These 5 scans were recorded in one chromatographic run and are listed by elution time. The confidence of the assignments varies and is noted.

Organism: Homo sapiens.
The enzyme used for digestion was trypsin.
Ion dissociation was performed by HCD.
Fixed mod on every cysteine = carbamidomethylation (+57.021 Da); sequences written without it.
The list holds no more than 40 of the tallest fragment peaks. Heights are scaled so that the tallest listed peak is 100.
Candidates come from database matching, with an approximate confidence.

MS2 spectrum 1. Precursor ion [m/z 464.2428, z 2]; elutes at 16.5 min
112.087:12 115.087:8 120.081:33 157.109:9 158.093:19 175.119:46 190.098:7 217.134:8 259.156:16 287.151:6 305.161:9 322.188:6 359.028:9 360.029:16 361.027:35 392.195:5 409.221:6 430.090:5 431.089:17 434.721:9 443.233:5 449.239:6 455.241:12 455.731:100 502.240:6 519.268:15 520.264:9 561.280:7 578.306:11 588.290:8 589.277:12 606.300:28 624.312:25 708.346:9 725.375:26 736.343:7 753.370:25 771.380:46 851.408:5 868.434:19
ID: RFSQSFR - firm
Mods: none
Elemental formula: C41H62N14O11
Calculated mass: 926.4722 Da
Explained intensity: 71%
Cleavages seen: 5 of 6
Order taken from the database: S3-Q4
Matched peaks: immonium R-NH3 = 112.087, immonium F = 120.081, y1-H2O+ = 157.109, y1-NH3+ = 158.093, y1+ = 175.119, b2-NH3+ = 287.151, y2-NH3+ = 305.161, y2+ = 322.188, y3-NH3+ = 392.195, y3+ = 409.221, parent-H2O++ = 455.241, parent-NH3++ = 455.731, b4-NH3+ = 502.240, b4+ = 519.268, a5+ = 578.306, b5-H2O+ = 588.290, b5-NH3+ = 589.277, b5+ = 606.300, y5+ = 624.312, a6+ = 725.375, b6-NH3+ = 736.343, b6+ = 753.370, y6+ = 771.380

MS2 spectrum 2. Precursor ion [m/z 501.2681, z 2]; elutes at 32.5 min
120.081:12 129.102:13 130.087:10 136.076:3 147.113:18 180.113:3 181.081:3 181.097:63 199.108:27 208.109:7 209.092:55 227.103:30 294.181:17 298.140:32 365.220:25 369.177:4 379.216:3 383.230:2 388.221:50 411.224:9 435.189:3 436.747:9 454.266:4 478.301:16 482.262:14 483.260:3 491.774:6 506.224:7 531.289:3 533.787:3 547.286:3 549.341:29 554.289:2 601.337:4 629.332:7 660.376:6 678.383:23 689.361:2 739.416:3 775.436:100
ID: Q[Deamidated]PPEALAFK - firm
Mods: deamidation on Q1
Elemental formula: C47H72N10O14
Calculated mass: 1000.5229 Da
Explained intensity: 81%
Cleavages seen: 8 of 8
Order taken from the database: none
Matched peaks: immonium F = 120.081, y1-H2O+ = 129.102, y1-NH3+ = 130.087, y1+ = 147.113, a2+ = 199.108, b2-H2O+ = 209.092, b2+ = 227.103, y2+ = 294.181, internal PEA = 298.140, y3+ = 365.220, y7-H2O++ = 379.216, y7++ = 388.221, internal PEAL = 411.224, b4-H2O+ = 435.189, y8++ = 436.747, y4+ = 478.301, internal PEALA = 482.262, b5-H2O+ = 506.224, y5+ = 549.341, internal PEALAF = 629.332, y6-H2O+ = 660.376, y6+ = 678.383, y7+ = 775.436

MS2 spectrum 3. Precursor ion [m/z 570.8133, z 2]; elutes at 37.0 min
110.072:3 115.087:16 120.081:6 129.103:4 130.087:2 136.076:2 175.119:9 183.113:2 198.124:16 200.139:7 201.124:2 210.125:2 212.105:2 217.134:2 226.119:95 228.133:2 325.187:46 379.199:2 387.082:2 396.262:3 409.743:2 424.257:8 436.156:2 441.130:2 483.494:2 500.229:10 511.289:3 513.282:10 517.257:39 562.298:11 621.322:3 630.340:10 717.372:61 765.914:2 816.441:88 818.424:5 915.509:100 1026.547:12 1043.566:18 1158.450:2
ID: PQVVSLPNMR - firm
Mods: none
Elemental formula: C49H85N15O14S
Calculated mass: 1139.6121 Da
Explained intensity: 90%
Cleavages seen: 7 of 9
Order taken from the database: P7-M9
Matched peaks: y1+ = 175.119, internal SL-H2O = 183.113, a2+ = 198.124, internal QV-CO = 200.139, internal SL = 201.124, internal PN = 212.105, b2+ = 226.119, internal QV = 228.133, b3+ = 325.187, a4+ = 396.262, b4+ = 424.257, y4-NH3+ = 500.229, b5+ = 511.289, y9-H2O++ = 513.282, y4+ = 517.257, parent-NH3++ = 562.298, y5+ = 630.340, y6+ = 717.372, y7+ = 816.441, y8+ = 915.509, y9-NH3+ = 1026.547, y9+ = 1043.566

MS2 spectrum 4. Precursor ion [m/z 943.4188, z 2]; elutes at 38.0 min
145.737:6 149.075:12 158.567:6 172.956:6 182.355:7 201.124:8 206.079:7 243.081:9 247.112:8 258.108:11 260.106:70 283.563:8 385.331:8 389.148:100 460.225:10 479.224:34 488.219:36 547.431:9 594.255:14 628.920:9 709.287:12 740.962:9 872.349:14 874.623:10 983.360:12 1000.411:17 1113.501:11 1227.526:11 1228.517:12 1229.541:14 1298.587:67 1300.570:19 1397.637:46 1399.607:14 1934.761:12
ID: MQEVVANLQYDDGSGMK at M+1 - fair or MQEVVAN[Deamidated]LQYDDGSGMK - speculative
Matched peaks under the best match: b2-NH3+ = 243.081, internal QE = 258.108, b2+ = 260.106, b3+ = 389.148, a4+ = 460.225, y5+ = 479.224, b4+ = 488.219, y6+ = 594.255, y7+ = 709.287, y8+ = 872.349, y9-NH3+ = 983.360, y9+ = 1000.411, y10+ = 1113.501, y11+ = 1227.526, y12+ = 1298.587, y13+ = 1397.637

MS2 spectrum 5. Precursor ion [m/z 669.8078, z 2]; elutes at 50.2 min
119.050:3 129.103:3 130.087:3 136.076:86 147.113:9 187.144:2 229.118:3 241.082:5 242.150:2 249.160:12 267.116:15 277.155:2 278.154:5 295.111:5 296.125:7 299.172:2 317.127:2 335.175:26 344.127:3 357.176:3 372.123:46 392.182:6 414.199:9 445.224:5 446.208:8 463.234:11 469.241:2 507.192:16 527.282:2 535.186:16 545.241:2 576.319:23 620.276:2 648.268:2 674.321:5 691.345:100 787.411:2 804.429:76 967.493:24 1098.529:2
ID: [Gln->pyro-Glu]-QEMYIDLQGMK - firm
Mods: cyclisation to pyroglutamate on the N-terminus
Elemental formula: C58H91N13O19S2
Calculated mass: 1337.5996 Da
Explained intensity: 96%
Cleavages seen: 9 of 10
Order taken from the database: Q1-E2
Matched peaks: y1-H2O+ = 129.103, y1-NH3+ = 130.087, immonium Y = 136.076, y1+ = 147.113, internal ID = 229.118, b2+ = 241.082, internal LQ = 242.150, internal YI-CO = 249.160, internal MY-CO = 267.116, internal YI = 277.155, y2+ = 278.154, internal MY = 295.111, internal LQG = 299.172, internal QGM = 317.127, y3+ = 335.175, a3+ = 344.127, internal DLQ = 357.176, b3+ = 372.123, internal YID = 392.182, internal DLQG = 414.199, y4-H2O+ = 445.224, y4-NH3+ = 446.208, y4+ = 463.234, a4+ = 507.192, b4+ = 535.186, y5+ = 576.319, a5+ = 620.276, b5+ = 648.268, y6-NH3+ = 674.321, y6+ = 691.345, y7+ = 804.429, y8+ = 967.493, y9+ = 1098.529